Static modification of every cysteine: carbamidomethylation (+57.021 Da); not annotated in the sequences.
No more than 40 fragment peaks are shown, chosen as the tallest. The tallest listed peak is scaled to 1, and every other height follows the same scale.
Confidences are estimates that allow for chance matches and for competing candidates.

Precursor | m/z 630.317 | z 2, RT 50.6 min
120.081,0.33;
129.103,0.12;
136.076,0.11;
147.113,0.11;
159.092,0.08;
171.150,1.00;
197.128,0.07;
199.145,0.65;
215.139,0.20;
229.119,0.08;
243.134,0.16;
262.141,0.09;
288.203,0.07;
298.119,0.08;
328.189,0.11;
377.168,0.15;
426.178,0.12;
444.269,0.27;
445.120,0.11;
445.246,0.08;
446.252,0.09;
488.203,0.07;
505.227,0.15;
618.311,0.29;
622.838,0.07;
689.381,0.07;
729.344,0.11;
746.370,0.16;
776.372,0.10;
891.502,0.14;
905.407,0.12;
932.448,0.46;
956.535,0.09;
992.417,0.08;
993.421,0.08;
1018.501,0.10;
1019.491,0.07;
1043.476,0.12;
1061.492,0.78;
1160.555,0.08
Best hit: VVEWQLQDDK [confident, 99%]
Mods: none | Chemical formula: C56H86N14O19 | Theoretical neutral mass: 1258.6194 Da | Matched intensity: 64% | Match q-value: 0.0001 | Taxon: Homo sapiens | Observed mass: 1258.619 Da | Termini: one end was not made by the enzyme
Identified fragments: y1-H2O 129.103 | y1 147.113 | imm. W 159.092 | a2 171.150 | b2 199.145 | int(VE) 229.119 | y2 262.141 | b3 328.189 | y3 377.168 | y4-NH3 488.203 | y4 505.227 | y5 618.311 | y6-NH3 729.344 | y6 746.370 | y7 932.448 | y8-H2O 1043.476 | y8 1061.492 | y9 1160.555

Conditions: This one is from Homo sapiens. Conditions of this sample: material: tracheal aspirate; clinical group: intubated premature infant with lung injury. Digestion: trypsin. Spectra were acquired by HCD fragmentation; the instrument was Q Exactive.